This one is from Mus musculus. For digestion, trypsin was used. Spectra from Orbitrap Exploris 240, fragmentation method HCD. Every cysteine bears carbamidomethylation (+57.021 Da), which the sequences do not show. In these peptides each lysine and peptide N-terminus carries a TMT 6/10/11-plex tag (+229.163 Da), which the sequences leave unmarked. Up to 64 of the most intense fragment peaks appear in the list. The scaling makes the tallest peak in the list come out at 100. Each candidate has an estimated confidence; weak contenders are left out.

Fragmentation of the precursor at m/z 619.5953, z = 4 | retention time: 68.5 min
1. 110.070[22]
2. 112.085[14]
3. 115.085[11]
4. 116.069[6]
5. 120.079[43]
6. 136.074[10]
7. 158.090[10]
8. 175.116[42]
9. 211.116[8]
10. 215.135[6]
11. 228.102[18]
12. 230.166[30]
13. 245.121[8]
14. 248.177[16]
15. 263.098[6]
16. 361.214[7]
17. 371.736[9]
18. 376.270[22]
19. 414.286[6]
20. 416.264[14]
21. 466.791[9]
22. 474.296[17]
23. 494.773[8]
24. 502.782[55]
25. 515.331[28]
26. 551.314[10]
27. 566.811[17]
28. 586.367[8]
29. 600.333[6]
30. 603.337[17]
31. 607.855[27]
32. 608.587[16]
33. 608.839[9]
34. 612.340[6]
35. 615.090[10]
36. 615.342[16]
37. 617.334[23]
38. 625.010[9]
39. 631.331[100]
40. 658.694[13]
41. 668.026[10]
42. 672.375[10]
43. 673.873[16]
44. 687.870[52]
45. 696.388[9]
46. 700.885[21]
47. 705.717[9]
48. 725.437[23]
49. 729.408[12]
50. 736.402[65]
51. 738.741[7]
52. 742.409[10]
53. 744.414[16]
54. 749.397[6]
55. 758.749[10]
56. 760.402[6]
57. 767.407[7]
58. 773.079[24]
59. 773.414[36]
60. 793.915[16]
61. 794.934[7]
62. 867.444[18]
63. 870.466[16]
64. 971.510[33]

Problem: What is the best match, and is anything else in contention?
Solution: SVVARFDAGELITQRELVSR (confidence 99%)

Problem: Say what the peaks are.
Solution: 631.331: b10^2, 736.402: y13^2, 502.782: b7^2, 687.870: b11^2, 120.079: immonium F, 175.116: y1, 971.510: y8-NH3, 230.166: tag ion, 515.331: b3, 607.855: y10^2, 725.437: b5-NH3, 700.885: y12^2, 867.444: y15^2, 566.811: b9^2, 474.296: y4, 603.337: y5, 744.414: b12^2, 615.342: parent-NH3^4, 793.915: y14^2, 870.466: y7-NH3, 416.264: b2, 112.085: immonium R-NH3, 158.090: y1-NH3, 668.026: b16^3, 672.375: y11^2, 742.409: y6-NH3, 615.090: parent-H2O^4, 551.314: y9^2, 625.010: b15^3, 371.736: b5^2, 705.717: b17^3, 586.367: b4, 245.121: y2-NH3, 494.773: y8^2, 361.214: y3, 738.741: b18^3, 794.934: b13^2, 263.098: int(FD), 215.135: int(IT)

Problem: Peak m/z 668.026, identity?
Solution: The ion observed at m/z 668.026 is b16^3. It represents the first 16 residues (SVVARFDAGELITQRE), charge 3+.

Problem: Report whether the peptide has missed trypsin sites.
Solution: 2 missed, following R5 and R15.

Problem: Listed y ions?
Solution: y1, y3, y4, y5, y8, y9, y10, y11, y12, y13, y14 and y15.